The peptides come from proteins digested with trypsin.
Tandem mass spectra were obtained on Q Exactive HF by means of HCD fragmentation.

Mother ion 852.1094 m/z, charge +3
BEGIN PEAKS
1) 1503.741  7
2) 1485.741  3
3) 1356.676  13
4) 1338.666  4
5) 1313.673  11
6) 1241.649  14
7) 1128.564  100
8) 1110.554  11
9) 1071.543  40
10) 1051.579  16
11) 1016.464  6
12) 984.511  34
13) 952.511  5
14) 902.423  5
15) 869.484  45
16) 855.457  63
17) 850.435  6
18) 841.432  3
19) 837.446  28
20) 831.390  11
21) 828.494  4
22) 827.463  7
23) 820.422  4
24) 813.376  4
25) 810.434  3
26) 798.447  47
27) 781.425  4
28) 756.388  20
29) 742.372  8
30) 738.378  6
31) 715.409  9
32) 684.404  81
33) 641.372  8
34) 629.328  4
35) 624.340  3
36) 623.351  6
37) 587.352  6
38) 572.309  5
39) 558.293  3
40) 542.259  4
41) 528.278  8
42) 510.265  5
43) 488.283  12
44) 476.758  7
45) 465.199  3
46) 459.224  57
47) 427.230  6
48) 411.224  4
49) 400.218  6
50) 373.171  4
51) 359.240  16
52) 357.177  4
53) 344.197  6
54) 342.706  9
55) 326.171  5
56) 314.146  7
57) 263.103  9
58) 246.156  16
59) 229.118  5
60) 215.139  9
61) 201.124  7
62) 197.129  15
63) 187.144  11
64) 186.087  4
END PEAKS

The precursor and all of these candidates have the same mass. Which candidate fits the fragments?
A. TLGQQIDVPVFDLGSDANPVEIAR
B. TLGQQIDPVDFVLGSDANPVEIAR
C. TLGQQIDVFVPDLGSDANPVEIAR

A; TLGQQIDVPVFDLGSDANPVEIAR. Matched ions (b and y): 23 for A, 19 for B and 21 for C.

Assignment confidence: almost certain
Fragment assignments: 186.087 int GQ; 187.144 a2; 197.129 b2-H2O; 201.124 int ID-CO; 215.139 b2; 229.118 int ID; 246.156 y2; 263.103 int FD; 314.146 int GQQ; 326.171 int PVE; 342.706 y6^2; 344.197 int PVF; 357.177 int QID; 359.240 y3; 373.171 int DLGS; 400.218 b4; 411.224 int DVPV; 427.230 int LGQQ; 459.224 int PVFD; 488.283 y4; 510.265 b5-H2O; 528.278 b5; 572.309 int PVFDL; 587.352 y5; 623.351 b6-H2O; 624.340 b6-NH3; 629.328 int PVFDLG; 684.404 y6; 738.378 b7-H2O; 756.388 b7; 781.425 y7-NH3; 798.447 y7; 827.463 a8; 837.446 b8-H2O; 841.432 y16-H2O^2; 850.435 y16^2; 855.457 b8; 869.484 y8; 952.511 b9; 984.511 y9; 1051.579 b10; 1071.543 y10; 1110.554 y11-H2O; 1128.564 y11; 1241.649 y12; 1313.673 b12; 1338.666 y13-H2O; 1356.676 y13; 1485.741 y14-H2O; 1503.741 y14